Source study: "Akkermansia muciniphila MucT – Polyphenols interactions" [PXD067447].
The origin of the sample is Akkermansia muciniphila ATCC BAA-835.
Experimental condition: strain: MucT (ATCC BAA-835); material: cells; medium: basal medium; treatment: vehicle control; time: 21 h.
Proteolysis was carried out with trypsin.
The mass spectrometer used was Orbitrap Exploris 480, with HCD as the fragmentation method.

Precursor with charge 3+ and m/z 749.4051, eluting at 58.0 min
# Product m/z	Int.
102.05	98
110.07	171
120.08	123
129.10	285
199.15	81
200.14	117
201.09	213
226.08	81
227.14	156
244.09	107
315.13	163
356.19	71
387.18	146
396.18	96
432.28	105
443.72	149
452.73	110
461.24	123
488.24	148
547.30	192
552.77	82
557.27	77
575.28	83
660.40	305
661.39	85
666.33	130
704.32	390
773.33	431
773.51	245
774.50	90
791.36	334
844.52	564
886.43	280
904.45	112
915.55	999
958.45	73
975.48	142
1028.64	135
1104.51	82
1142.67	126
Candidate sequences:
- (+26.02)-LSFSNESIAENIAALIDSVVK (more likely than not)
Measured neutral mass: 2245.193 Da
Peaks accounted for:
y9: 915.55
y8: 844.52
b6: 704.32
b7: 791.36
y6: 660.40
y1-H2O: 129.10
b8-H2O: 886.43
int AE: 201.09
y5: 547.30
int AEN: 315.13
b2: 227.14
b9: 975.48
y10: 1028.64
y11: 1142.67
b4: 461.24
imm. F: 120.08
b8: 904.45
int NE: 244.09
y4: 432.28
imm. E: 102.05
b5: 575.28
b10: 1104.51
int NE-H2O: 226.08
a2: 199.15
b5-H2O: 557.27
b9-NH3: 958.45
b3-H2O: 356.19